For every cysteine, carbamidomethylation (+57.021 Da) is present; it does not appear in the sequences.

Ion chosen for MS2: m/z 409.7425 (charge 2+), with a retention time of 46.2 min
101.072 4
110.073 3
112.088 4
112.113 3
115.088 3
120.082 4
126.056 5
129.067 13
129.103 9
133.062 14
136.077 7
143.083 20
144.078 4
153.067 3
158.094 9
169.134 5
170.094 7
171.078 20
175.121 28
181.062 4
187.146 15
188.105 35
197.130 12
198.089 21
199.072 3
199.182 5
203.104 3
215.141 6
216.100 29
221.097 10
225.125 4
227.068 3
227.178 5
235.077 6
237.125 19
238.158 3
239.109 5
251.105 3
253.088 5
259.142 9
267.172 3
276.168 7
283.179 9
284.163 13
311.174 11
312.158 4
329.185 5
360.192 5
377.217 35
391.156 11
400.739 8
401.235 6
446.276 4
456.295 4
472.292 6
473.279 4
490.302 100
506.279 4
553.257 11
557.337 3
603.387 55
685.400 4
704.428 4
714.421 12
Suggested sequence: QSLNKTK
Estimated probability: 60%
Neutral mass: 817.470 Da
Labelled peaks: a(1) (101.072) | y(1)-H2O (129.103) | a(2) (188.105) | b(2)-H2O (198.089) | b(2)-NH3 (199.072) | b(2) (216.100) | b(3)-H2O (311.174) | b(3)-NH3 (312.158) | b(3) (329.185) | precursor-H2O²⁺ (400.739) | y(4)-H2O (472.292) | y(4)-NH3 (473.279) | y(4) (490.302) | y(5) (603.387)

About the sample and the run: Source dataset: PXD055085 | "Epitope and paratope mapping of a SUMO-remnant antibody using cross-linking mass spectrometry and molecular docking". The biological material was derived from Oryctolagus sp. 'Rabbit_OD'. Proteolysis: trypsin.